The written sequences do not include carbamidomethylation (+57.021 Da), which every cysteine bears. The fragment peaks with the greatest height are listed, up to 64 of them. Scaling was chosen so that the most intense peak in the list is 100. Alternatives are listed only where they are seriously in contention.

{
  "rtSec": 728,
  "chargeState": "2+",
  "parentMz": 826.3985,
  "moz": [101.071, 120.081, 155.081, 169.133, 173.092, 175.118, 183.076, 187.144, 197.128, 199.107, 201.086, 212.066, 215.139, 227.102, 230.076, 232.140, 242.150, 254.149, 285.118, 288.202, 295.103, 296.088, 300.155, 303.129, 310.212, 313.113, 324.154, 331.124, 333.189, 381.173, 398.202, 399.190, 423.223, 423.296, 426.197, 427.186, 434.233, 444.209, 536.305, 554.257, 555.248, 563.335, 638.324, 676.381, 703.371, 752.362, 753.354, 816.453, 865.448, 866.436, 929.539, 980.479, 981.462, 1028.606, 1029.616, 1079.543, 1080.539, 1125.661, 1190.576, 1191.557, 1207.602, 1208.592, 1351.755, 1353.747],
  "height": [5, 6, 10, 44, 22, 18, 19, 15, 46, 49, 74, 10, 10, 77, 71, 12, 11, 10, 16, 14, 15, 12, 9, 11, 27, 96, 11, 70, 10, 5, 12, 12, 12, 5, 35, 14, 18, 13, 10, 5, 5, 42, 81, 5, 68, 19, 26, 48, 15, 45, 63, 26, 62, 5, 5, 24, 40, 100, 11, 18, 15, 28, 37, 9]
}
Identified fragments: 175.118 y1 +R; 232.140 y2 +G; 333.189 y3 +T; 434.233 y4 +T; 638.324 y6 +GF; 753.354 y7 +N(deam); 866.436 y8 +I; 981.462 y9 +D; 1080.539 y10 +V; 1208.592 y11 +Q; 230.076 b2 +DN; 331.124 b3 +T; 444.209 b4 +L; 1190.576 y11-H2O; 1191.557 y11-NH3; 212.066 b2-H2O; 313.113 b3-H2O; 426.197 b4-H2O; 427.186 b4-NH3; 554.257 b5-H2O; 555.248 b5-NH3; 303.129 a3; 187.144 internal-TL-CO; 197.128 internal-TL-H2O; 215.139 internal-TL; 242.150 internal-LQ; 101.071 immonium Q; 120.081 immonium F
Candidate sequences:
1. DNTLQVDIN(deam)GFTTGR 99%
Elemental formula: C69H110N20O27 | Theoretical neutral mass: 1650.7849 Da | Error: -1.5 ppm | Explained intensity: 46% | Source protein: Transforming growth factor beta-1 proprotein (TGFB1, P01137) | Position in protein: 229-243 | Taxon: Homo sapiens | Order not shown by the fragments: D1-N2, G10-F11

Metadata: Origin (species): Homo sapiens. The protease used was trypsin. The technique used to fragment the peptides was HCD.